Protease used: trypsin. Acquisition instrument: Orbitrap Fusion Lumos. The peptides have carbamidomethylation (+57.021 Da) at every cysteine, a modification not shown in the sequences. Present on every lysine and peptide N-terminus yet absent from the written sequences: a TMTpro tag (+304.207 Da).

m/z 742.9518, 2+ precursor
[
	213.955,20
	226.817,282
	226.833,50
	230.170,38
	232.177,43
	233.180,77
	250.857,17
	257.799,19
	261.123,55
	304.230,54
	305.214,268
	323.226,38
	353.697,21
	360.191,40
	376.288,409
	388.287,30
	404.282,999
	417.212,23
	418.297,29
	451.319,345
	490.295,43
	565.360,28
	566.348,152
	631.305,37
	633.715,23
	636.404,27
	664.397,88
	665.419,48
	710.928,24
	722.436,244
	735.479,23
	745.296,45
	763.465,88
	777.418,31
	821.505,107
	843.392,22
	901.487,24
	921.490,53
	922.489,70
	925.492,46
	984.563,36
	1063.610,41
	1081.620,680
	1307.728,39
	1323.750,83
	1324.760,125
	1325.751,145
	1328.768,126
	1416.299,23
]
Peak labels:
261.123 → internal PY
305.214 → whole tag
360.191 → internal PYV
376.288 → a1
404.282 → b1
417.212 → internal PYVG
451.319 → y1
566.348 → y2
631.305 → internal PYVGVD
636.404 → a3
664.397 → b3
665.419 → y3
722.436 → y4
763.465 → b4
821.505 → y5
984.563 → y6
1063.610 → y7-H2O
1081.620 → y7
Ranked matches:
1) VPYVGVDK (very strong)
Modified residues: only the fixed ones
Calculated mass: 1483.8896 Da
Mass error: -0.3 ppm
Precursor neutral mass: 1483.889 Da
Residues whose order the peaks leave open: none